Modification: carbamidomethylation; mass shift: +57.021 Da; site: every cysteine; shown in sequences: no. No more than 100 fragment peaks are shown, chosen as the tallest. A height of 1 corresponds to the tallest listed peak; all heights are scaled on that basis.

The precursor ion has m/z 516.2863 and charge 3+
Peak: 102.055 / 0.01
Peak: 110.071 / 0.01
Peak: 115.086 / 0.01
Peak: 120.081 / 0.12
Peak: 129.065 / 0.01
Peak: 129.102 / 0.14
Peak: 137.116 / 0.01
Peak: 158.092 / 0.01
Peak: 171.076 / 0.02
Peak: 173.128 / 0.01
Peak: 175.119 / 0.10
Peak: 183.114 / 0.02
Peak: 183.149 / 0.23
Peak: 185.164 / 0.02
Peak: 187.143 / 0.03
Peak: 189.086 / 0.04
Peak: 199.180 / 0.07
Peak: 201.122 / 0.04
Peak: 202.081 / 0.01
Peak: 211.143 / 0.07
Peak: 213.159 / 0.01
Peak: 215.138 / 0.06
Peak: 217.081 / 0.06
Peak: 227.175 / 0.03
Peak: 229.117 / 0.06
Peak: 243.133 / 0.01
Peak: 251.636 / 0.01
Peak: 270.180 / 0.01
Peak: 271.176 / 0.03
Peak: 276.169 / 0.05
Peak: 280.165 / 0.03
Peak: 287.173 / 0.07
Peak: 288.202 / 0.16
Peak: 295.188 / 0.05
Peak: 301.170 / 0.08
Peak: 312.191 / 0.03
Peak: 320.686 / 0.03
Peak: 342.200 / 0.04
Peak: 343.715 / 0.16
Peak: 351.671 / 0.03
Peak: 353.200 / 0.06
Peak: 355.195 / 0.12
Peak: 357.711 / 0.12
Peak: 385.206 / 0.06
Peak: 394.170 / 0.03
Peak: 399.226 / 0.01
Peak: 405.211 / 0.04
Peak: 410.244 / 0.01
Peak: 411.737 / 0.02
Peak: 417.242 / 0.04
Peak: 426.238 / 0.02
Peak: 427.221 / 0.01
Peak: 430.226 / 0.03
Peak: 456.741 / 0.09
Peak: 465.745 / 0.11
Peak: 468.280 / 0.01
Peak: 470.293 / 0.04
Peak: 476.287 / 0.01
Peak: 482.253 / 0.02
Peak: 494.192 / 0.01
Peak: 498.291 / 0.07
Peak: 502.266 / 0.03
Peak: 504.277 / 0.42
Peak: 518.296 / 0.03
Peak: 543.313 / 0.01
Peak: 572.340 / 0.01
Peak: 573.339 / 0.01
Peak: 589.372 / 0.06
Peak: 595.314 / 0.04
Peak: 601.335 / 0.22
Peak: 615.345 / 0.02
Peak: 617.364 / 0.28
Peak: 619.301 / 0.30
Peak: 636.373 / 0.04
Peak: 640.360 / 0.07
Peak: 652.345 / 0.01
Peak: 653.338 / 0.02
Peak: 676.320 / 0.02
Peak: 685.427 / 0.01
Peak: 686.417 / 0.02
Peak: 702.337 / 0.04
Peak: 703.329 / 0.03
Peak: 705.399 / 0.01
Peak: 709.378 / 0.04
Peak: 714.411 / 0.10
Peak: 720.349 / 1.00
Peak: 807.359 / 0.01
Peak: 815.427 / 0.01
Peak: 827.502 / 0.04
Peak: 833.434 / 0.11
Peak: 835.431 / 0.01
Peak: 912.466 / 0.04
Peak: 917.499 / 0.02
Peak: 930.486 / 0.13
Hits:
1. FKEVIPITDSELR, probability 85%
Molecular formula: C70H115N17O22; Theoretical neutral mass: 1545.8403 Da; Mass error: -2.1 ppm; Measured neutral mass: 1545.837 Da; Residues the ladder does not order: F1-K2, D9-S10
Labelled peaks: 102.055 (E immonium), 120.081 (F immonium), 158.092 (y(1)-NH3), 175.119 (y(1)), 183.149 (internal-IP-CO), 185.164 (internal-VI-CO), 187.143 (internal-IT-CO), 189.086 (internal-TD-CO), 201.122 (internal-EV-CO), 211.143 (internal-IP), 213.159 (internal-VI), 215.138 (internal-IT), 217.081 (internal-TD), 229.117 (internal-EV), 243.133 (internal-EL), 271.176 (y(2)-NH3), 276.169 (b(2)), 288.202 (y(2)), 312.191 (internal-PIT), 342.200 (internal-EVI), 351.671 (y(6)-H2O++), 357.711 (b(6)++), 405.211 (b(3)), 417.242 (y(3)), 456.741 (y(8)-H2O++), 465.745 (y(8)++), 470.293 (internal-KEVI), 476.287 (a(4)), 504.277 (b(4)), 589.372 (a(5)), 617.364 (b(5)), 619.301 (y(5)), 686.417 (a(6)), 702.337 (y(6)-H2O), 703.329 (y(6)-NH3), 714.411 (b(6)), 720.349 (y(6)), 815.427 (y(7)-H2O), 827.502 (b(7)), 833.434 (y(7)), 912.466 (y(8)-H2O), 930.486 (y(8))

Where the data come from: Material from Homo sapiens was analysed. Sample details: extract: whole proteome; method: triplex SILAC (light/medium/heavy), basic reversed-phase fractionation, Q Exactive; silac mix: light lenalidomide 1 uM, medium lenalidomide 10 uM, heavy DMSO; fraction: 06. Enzyme used for proteolysis: trypsin. Spectra were acquired by HCD fragmentation.